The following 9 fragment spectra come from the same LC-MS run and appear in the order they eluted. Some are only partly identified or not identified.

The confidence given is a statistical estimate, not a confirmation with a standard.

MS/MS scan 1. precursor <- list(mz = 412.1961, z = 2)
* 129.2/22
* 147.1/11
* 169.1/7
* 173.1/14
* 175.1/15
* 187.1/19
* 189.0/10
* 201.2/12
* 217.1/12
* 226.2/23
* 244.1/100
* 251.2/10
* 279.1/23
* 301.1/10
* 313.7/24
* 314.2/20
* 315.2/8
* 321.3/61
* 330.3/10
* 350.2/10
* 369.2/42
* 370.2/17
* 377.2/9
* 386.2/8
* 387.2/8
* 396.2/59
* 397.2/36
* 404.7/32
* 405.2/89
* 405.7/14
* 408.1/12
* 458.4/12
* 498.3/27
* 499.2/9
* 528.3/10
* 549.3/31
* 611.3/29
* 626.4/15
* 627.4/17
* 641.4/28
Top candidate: not identified

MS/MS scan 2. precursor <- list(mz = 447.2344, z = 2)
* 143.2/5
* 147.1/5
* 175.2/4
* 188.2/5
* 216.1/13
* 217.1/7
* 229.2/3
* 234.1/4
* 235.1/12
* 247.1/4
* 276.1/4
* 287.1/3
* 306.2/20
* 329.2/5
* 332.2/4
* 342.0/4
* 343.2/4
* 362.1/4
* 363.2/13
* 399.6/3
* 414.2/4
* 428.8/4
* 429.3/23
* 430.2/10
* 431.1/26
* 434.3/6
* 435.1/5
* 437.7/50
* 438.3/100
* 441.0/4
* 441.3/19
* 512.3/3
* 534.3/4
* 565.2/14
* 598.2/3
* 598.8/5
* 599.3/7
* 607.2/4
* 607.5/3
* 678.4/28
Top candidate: no confident match

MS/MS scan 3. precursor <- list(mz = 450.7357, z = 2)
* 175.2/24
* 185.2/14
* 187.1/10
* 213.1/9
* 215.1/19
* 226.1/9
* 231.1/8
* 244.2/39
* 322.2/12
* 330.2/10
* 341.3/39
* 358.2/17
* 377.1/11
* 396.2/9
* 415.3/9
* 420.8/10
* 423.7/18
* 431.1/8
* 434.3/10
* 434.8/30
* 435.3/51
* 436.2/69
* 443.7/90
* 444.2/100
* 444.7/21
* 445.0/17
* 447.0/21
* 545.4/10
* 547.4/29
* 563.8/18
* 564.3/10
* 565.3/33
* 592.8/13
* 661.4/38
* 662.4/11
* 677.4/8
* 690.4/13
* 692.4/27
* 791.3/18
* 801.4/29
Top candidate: none found

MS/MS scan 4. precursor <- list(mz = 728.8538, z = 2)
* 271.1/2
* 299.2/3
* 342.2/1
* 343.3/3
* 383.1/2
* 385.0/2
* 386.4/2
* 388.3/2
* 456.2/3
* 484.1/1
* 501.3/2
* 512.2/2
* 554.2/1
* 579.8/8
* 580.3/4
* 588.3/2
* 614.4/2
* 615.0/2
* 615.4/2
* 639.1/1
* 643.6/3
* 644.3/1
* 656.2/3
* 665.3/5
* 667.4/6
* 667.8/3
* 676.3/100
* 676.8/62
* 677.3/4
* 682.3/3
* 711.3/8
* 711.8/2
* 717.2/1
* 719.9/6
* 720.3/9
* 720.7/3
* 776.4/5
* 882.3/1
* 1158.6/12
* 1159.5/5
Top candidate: AVGAPTDEQIENGR, 0.45
Assigned peaks:
mz,ion
1158.6,y10
579.8,y10++
719.9,parent-H2O++
1159.5,y10 iso1
299.2,b4
588.3,y5

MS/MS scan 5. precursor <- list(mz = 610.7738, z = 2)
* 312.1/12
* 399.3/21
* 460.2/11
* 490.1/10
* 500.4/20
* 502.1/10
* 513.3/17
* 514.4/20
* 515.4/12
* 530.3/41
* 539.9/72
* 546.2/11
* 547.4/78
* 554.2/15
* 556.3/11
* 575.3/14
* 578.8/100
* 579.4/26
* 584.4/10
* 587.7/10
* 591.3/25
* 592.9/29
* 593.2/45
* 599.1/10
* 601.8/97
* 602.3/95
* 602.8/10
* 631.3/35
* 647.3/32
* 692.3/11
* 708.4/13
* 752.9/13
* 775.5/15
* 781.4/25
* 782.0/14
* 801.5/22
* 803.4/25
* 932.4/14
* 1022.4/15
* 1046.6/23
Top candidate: no reliable match

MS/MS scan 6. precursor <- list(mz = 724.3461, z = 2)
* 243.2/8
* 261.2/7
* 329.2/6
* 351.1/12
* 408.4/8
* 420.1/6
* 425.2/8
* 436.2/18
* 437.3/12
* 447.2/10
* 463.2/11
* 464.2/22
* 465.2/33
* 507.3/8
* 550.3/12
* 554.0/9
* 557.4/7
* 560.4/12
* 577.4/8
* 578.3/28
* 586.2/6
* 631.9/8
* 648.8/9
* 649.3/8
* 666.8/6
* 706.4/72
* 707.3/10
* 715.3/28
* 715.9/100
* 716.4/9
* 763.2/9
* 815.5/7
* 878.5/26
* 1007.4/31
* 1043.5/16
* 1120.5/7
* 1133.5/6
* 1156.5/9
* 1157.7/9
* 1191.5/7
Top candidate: none found

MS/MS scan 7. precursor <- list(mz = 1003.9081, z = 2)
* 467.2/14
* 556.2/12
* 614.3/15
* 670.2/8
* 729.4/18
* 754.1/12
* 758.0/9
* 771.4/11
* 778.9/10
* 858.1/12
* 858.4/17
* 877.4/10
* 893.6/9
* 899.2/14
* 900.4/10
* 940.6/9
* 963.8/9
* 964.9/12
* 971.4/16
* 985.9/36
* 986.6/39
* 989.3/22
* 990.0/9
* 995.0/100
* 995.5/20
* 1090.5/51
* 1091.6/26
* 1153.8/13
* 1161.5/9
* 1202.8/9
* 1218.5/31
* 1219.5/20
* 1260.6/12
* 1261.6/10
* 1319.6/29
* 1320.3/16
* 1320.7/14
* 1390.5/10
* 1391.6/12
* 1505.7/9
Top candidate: not identified

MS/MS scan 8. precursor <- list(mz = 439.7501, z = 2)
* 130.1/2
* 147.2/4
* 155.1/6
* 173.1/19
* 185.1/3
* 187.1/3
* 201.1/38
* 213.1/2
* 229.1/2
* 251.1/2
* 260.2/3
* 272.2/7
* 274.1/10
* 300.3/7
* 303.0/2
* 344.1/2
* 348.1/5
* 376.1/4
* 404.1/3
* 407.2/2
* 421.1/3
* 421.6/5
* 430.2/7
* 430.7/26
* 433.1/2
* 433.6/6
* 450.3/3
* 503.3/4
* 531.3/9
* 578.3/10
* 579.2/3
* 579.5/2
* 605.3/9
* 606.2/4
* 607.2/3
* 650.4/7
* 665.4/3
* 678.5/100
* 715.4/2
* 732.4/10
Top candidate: AEFSALLK, 0.75
Assigned peaks:
mz,ion
678.5,y6
201.1,b2
430.7,parent-H2O++
173.1,a2
732.4,b7
531.3,y5
348.1,b3
147.2,y1
260.2,y2
130.1,y1-NH3
407.2,a4

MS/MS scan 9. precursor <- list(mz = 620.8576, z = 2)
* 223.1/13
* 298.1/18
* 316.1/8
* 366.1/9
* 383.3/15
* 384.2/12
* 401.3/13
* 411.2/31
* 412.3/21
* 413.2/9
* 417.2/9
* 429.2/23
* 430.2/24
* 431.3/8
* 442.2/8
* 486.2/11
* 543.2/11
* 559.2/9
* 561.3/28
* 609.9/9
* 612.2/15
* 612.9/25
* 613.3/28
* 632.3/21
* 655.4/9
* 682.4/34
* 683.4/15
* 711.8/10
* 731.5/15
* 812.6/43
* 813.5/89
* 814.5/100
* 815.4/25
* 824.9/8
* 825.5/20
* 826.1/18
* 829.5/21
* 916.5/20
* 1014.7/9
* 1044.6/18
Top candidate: unidentified

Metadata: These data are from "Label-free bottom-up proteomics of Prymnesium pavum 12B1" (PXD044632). Species: Prymnesium parvum. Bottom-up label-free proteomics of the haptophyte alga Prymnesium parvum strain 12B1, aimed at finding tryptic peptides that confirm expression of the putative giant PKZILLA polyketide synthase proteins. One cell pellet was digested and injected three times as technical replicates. Sample conditions: strain: 12B1; material: lyophilized cell pellet; extract: tryptic peptides (urea/SDS lysate). The protein sample was treated with trypsin for digestion. Run on Orbitrap Fusion, fragmented with CID. Fragment tolerance: 0.5 m/z.